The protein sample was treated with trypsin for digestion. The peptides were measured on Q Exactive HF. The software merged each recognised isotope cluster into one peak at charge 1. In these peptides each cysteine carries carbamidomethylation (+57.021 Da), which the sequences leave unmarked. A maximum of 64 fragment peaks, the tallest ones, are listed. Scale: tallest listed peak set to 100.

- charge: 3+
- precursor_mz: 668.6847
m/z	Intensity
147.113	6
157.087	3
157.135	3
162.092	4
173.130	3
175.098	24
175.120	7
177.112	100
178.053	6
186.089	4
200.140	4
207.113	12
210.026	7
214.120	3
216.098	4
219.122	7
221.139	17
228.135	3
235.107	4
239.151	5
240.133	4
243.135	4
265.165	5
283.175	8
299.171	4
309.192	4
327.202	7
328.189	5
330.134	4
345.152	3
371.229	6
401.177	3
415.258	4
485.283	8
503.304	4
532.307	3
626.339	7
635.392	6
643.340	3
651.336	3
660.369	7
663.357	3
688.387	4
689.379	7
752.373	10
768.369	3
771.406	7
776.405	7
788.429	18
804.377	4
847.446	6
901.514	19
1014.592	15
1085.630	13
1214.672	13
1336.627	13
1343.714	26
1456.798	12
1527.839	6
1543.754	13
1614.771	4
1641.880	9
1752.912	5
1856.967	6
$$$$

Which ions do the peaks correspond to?
y1+ (147.113), y4+ (532.307), y5+ (660.369), y6+ (788.429), y7+ (901.514), y8+ (1014.592), y9+ (1085.630), y10+ (1214.672), y11+ (1343.714), y12+ (1456.798), y13+ (1527.839), y14+ (1641.880), y16+ (1856.967), b2+ (235.107), y5-NH3+ (643.340), y11-H2O++ (663.357), y15-NH3+ (1752.912), b3-H2O+ (345.152), a2+ (207.113), NAI internal (299.171), SQNA internal (401.177)

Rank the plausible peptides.
  FSQNAIEEALIQQEQKK	0.99